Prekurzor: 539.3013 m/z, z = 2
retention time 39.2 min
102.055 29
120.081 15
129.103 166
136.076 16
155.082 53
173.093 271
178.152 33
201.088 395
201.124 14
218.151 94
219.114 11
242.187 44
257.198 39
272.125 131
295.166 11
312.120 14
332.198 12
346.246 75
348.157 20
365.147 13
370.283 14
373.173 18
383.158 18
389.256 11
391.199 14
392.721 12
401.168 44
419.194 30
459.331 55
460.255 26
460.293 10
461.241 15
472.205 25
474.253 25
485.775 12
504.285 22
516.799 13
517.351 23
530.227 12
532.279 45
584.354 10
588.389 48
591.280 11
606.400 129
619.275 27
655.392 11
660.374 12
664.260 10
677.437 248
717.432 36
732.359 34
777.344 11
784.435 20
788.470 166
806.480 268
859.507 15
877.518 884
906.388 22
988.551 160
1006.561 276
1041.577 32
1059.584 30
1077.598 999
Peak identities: 218.151 [y2] | 346.246 [y3] | 459.331 [y4] | 606.400 [y5] | 677.437 [y6] | 806.480 [y7] | 877.518 [y8] | 1006.561 [y9] | 201.088 [b2] | 272.125 [b3] | 401.168 [b4] | 472.205 [b5] | 619.275 [b6] | 732.359 [b7] | 988.551 [b9] | 201.124 [y2-NH3] | 788.470 [y7-H2O] | 859.507 [y8-H2O] | 383.158 [b4-H2O] | 485.775 [b9-H2O^2] | 173.093 [a2] | 373.173 [a4] | 591.280 [a6] | 1077.598 [precursor] | 219.114 [internal AF] | 242.187 [internal LK] | 257.198 [internal KK] | 332.198 [internal AFL] | 348.157 [internal EAF] | 370.283 [internal LKK] | 389.256 [internal FLK] | 419.194 [internal AEAF] | 460.293 [internal AFLK] | 461.241 [internal EAFL] | 517.351 [internal FLKK] | 102.055 [E immonium] | 120.081 [F immonium]
Match: AEAEAFLKKA
Reliability: 0.99
Other candidates: none close
Modified residues: none
Calculated monoisotopic mass: 1076.5866 Da
Precursor error: +1.3 ppm
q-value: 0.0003
Protein: MAP7 domain-containing protein 1 (MAP7D1, Q3KQU3)
Organism: Homo sapiens
Residues whose order the peaks leave open: none

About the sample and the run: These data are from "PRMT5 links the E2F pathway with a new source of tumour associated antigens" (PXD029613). The sample derives from Homo sapiens. Experimental condition: strain: HCT116; material: colon cancer cells. Sample preparation did not include digestion with a protease. Mass spectrometer used: Orbitrap Fusion Lumos.